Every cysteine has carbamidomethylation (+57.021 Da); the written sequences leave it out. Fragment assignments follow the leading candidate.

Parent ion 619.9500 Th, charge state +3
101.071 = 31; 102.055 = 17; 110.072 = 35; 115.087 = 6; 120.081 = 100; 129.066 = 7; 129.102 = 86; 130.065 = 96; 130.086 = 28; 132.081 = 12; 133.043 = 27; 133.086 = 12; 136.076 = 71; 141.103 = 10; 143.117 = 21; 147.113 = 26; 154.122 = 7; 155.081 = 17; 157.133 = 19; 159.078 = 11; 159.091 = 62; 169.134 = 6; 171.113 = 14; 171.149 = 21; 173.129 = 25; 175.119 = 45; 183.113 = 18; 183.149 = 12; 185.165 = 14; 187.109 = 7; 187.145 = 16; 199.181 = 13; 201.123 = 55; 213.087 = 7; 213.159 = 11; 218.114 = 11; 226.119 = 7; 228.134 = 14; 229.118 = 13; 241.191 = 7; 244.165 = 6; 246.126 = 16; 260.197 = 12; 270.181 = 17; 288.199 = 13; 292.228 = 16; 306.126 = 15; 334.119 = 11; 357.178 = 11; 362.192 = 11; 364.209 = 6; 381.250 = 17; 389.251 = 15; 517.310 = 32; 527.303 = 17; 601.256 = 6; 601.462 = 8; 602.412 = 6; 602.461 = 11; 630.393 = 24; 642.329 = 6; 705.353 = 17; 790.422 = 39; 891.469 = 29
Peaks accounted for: y1 +R at 175.119, y2 +I at 288.199, y3 +T at 389.251, y4 +Q at 517.310, y5 +L at 630.393, y6 +C at 790.422, y7 +T at 891.469, b2 +M(ox)W at 334.119, a2 at 306.126, imm(Q) at 101.071, imm(C(cam)) at 133.043, imm(W) at 159.091
Sequences that fit:
- M(ox)WCTVSWTCLQTIR, 0.90
PTMs: oxidation on M1
Precursor mass error: -4.8 ppm
Bond coverage: 8 of 13
Precursor neutral mass: 1856.828 Da

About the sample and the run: Source species: Homo sapiens. The sample: material: peripheral blood mononuclear cells; treatment: untreated control; extract: nuclear proteins; method: Q Exactive LC-MS/MS. Proteins were subjected to digestion with trypsin. Fragmentation: HCD.